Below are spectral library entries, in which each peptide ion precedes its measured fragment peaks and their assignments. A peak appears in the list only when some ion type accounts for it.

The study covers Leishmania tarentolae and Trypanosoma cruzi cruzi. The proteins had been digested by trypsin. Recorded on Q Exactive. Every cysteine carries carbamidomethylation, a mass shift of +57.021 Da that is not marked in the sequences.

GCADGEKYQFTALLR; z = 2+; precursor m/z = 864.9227
175.118:35 [y1]|187.071:4 [internal AD]|190.064:6 [a2]|218.059:32 [b2]|271.175:5 [y2-17]
288.201:10 [y2]|289.094:15 [b3]|315.164:5 [internal GEK]|373.132:5 [internal ADGE]|401.286:11 [y3]
404.121:15 [b4]|472.323:12 [y4]|570.331:18 [y9^2]|572.176:13 [b6-18]|573.370:23 [y5]
590.187:12 [b6]|634.857:5 [y10^2]|663.365:30 [y11^2]|718.282:9 [b7]|720.442:31 [y6]
720.877:16 [y12^2]|756.393:24 [y13^2]|831.476:4 [y7-17]|836.408:8 [y14^2]|848.498:48 [y7]
855.917:14 [p-18^2]|856.413:20 [p-17^2]|881.341:14 [b8]|1011.558:100 [y8]|1139.658:38 [y9]
1325.720:33 [y11]|1440.751:17 [y12]|1511.786:20 [y13]
Assignment confidence: near certain, 99%